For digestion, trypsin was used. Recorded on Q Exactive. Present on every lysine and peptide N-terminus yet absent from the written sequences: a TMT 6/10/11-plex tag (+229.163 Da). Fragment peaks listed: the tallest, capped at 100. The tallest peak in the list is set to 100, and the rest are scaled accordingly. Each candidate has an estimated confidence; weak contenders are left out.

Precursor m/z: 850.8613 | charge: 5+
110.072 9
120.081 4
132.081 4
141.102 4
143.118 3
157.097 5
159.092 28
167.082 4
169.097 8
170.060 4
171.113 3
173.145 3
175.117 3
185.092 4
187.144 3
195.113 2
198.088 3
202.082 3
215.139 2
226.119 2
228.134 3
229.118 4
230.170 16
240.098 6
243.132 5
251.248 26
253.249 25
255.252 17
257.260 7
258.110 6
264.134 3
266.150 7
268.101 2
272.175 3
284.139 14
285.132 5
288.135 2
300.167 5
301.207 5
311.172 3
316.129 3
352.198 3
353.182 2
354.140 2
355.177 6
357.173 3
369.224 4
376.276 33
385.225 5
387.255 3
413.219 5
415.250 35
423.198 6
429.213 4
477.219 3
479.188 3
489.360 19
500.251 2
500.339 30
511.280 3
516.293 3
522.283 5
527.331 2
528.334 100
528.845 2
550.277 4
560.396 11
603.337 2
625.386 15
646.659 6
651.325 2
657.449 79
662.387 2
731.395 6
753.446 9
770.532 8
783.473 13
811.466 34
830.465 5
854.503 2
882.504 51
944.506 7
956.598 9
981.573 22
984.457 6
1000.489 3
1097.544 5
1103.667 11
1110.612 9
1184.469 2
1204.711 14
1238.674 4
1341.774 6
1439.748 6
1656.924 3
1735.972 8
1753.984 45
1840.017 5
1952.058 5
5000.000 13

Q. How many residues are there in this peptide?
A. A total of 34 residues.

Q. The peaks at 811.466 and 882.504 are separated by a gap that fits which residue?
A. Subtraction gives 71.038, which matches the residue mass of alanine (A) (71.037).

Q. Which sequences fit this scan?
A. ANIPWAVEQNSTTLEWLVQSPPAFHTFGELPAIK
Confidence: high, 99%

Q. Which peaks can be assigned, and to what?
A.
376.28	y1
489.36	y2
560.40	y3
657.45	y4
770.53	y5
956.60	y7
1103.67	y8
1204.71	y9
1341.77	y10
1656.92	y13
1753.98	y14
301.21	b1
415.25	b2
528.33	b3
625.39	b4
811.47	b5
882.50	b6
981.57	b7
1110.61	b8
1238.67	b9
1439.75	b11
662.39	y10-H2O 2+
1735.97	y14-H2O
1952.06	y16-NH3
387.26	a2
500.34	a3
783.47	a5
854.50	a6
141.10	PA-CO internal
143.12	AV-CO internal
157.10	SP-CO internal
167.08	SP-H2O internal
169.10	PA internal
171.11	AV internal
185.09	SP internal
187.14	TL-CO internal
195.11	PP internal
202.08	NS internal
215.14	TL internal
228.13	NI internal
229.12	VE internal
240.10	EQ-H2O internal
243.13	LE internal
258.11	EQ internal
266.15	PPA internal
284.14	PW internal
285.13	FH internal
288.14	EW-CO internal
316.13	EW internal
353.18	SPPA internal
355.18	PWA internal
413.22	PPAF internal
429.21	LEW internal
550.28	PPAFH internal
651.33	PPAFHT internal
110.07	immonium H
120.08	immonium F
159.09	immonium W
230.17	intact tag

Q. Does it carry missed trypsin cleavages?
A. Count: 0.